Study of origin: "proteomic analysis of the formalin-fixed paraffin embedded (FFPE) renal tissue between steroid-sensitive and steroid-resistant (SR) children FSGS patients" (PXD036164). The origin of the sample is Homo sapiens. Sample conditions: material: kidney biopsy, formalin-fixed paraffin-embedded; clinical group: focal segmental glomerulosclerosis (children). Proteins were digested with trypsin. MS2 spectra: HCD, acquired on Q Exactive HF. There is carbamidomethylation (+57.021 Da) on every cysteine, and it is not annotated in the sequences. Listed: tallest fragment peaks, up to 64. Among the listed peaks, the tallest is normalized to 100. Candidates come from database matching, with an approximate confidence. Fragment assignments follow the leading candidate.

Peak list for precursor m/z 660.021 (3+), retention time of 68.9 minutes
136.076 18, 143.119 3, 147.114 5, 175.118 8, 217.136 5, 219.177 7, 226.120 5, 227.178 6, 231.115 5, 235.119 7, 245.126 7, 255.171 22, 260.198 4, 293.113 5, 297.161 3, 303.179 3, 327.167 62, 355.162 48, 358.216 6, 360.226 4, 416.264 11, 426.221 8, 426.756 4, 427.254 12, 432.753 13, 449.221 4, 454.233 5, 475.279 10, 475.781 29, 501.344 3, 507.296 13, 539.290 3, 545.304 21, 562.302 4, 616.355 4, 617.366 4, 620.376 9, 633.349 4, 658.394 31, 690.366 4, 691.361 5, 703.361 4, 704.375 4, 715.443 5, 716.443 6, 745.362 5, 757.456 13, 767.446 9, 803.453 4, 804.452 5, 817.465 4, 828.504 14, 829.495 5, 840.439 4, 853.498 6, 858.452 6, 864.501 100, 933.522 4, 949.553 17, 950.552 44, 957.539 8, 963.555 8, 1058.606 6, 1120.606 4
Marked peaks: 175.118: y1 +R, 303.179: y2 +Q, 416.264: y3 +I, 545.304: y4 +E, 658.394: y5 +L, 757.456: y6 +V, 828.504: y7 +A, 957.539: y8 +E, 1120.606: y9 +Y, 745.362: b7, 858.452: b8 +L, 231.115: b2-18, 840.439: b8-18, 539.290: int. PQAEL, 136.076: immonium Y
Proposed peptide: FTAPQAELYEAVLEIQR, 0.99
Modified residues: none; Formula: C90H140N22O28; Bond coverage: 10 of 16; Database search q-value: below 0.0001; Protein match: Xaa-Pro aminopeptidase 3 (XPNPEP3, Q9NQH7)